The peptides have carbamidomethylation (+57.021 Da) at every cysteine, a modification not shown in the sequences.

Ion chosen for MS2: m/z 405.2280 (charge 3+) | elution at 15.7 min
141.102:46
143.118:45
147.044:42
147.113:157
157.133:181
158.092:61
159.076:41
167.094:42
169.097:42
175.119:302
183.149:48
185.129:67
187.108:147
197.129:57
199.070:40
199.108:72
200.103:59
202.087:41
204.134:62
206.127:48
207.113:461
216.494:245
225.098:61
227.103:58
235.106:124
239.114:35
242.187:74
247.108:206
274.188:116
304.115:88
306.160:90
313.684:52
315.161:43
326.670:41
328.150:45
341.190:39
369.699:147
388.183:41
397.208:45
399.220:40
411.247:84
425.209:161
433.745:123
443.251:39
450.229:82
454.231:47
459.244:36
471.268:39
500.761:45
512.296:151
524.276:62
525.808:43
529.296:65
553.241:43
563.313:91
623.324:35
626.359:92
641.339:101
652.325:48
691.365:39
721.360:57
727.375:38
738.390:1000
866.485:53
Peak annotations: 738.390 = y6, 207.113 = a2, 175.119 = y1, 157.133 = int. AI-CO, 512.296 = y4, 369.699 = y6²⁺, 235.106 = b2, 433.745 = y7²⁺, 274.188 = y2, 641.339 = y5, 411.247 = y3, 242.187 = int. IK, 199.108 = int. PE-CO, 185.129 = int. AI, 158.092 = y1-NH3, 227.103 = int. PE, 721.360 = y6-NH3, 866.485 = y7, 206.127 = y3²⁺, 328.150 = int. PET, 525.808 = y9²⁺, 399.220 = precursor-H2O³⁺, 623.324 = y5-H2O, 239.114 = int. TH
Sequence: YAIKPETHVR (very strong)
Formula: C55H88N16O15
Monoisotopic mass: 1212.6615 Da
Error: +0.5 ppm
Cleavages seen: 9 of 9

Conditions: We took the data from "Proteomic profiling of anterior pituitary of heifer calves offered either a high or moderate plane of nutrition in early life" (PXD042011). The origin of the sample is Bos taurus. Digested with trypsin. The peptide ions were fragmented by HCD; the mass spectrometer was Q Exactive HF.